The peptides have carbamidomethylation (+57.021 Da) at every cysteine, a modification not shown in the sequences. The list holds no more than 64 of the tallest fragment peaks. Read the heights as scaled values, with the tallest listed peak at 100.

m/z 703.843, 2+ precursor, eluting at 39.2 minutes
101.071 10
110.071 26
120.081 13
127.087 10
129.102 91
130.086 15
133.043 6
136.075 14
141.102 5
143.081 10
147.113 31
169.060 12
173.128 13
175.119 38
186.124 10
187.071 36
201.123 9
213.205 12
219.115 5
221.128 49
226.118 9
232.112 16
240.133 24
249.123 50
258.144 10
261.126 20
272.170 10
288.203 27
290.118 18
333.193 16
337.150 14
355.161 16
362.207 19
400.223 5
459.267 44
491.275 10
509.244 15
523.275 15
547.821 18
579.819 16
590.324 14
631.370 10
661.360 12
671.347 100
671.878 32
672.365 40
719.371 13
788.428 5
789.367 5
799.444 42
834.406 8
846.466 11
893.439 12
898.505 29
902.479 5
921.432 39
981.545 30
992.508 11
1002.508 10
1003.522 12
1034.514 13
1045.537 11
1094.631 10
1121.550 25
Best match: EGVSLSDEKEWK
P(correct): 0.99
Monoisotopic mass: 1405.6725 Da; Bonds covered: 9 of 11; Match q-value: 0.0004
Ions assigned:
101.071 10 none
110.071 26 none
120.081 13 none
127.087 10 none
129.102 91 y1-H2O+
130.086 15 y1-NH3+
133.043 6 none
136.075 14 none
141.102 5 none
143.081 10 none
147.113 31 y1+
169.060 12 b2-H2O+
173.128 13 none
175.119 38 none
186.124 10 none
187.071 36 b2+
201.123 9 none
213.205 12 none
219.115 5 none
221.128 49 none
226.118 9 none
232.112 16 none
240.133 24 none
249.123 50 none
258.144 10 a3+
261.126 20 none
272.170 10 none
288.203 27 none
290.118 18 none
333.193 16 y2+
337.150 14 none
355.161 16 b4-H2O+
362.207 19 none
400.223 5 none
459.267 44 none
491.275 10 none
509.244 15 y8-NH3++
523.275 15 none
547.821 18 none
579.819 16 none
590.324 14 y4+
631.370 10 none
661.360 12 none
671.347 100 none
671.878 32 none
672.365 40 none
719.371 13 y5+
788.428 5 none
789.367 5 none
799.444 42 none
834.406 8 y6+
846.466 11 none
893.439 12 none
898.505 29 none
902.479 5 none
921.432 39 y7+
981.545 30 none
992.508 11 none
1002.508 10 none
1003.522 12 none
1034.514 13 y8+
1045.537 11 none
1094.631 10 none
1121.550 25 y9+
Looks chimeric with: TFIM[+15.9949]VKPDGVQR (2+, m/z 703.88): 175.119: y1+, 249.123: b2+, 362.207: b3+, 459.267: y4+, 671.347: y6+, 799.444: y7+, 898.505: y8+

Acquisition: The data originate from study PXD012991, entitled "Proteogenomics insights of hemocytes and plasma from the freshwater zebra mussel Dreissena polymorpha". Derived from Dreissena polymorpha. The proteins had been digested by trypsin. The mass spectrometer used for acquisition was Q Exactive.